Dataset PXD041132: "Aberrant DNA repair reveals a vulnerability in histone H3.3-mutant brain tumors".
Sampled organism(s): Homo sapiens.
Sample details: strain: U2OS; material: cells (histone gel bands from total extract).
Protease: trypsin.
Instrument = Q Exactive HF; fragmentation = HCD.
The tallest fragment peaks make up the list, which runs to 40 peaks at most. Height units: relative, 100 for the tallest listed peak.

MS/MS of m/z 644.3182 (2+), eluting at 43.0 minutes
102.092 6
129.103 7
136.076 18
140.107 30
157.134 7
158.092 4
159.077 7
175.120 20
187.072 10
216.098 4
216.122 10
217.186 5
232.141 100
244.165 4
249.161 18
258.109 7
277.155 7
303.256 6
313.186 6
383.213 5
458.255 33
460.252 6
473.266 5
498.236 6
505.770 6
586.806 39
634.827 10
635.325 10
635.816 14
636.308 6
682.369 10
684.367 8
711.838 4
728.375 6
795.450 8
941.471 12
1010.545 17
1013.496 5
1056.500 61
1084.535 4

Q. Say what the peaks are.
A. y1 (175.12) | y2 (232.14) | y4 (460.25) | y8²⁺ (458.26) | y11²⁺ (586.81) | b2 (187.07) | b3 (258.11) | b9 (941.47) | b10 (1056.50) | y1-NH3 (158.09) | y6-NH3 (728.38) | y9-NH3 (1013.50) | y10-NH3 (1084.54) | a2 (159.08)

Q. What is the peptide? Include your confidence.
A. DAADAVRELDGR
Probability: 99%

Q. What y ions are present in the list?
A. y1, y2, y4, y8 and y11.

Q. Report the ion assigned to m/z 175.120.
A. Ion y1 is the peak at m/z 175.120: the last residue (R), charge 1+.

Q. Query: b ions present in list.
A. b2, b3, b9 and b10.

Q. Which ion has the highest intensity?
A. The peak at m/z 232.141 belongs to y2, i.e. the last 2 residues (GR), charge 1+.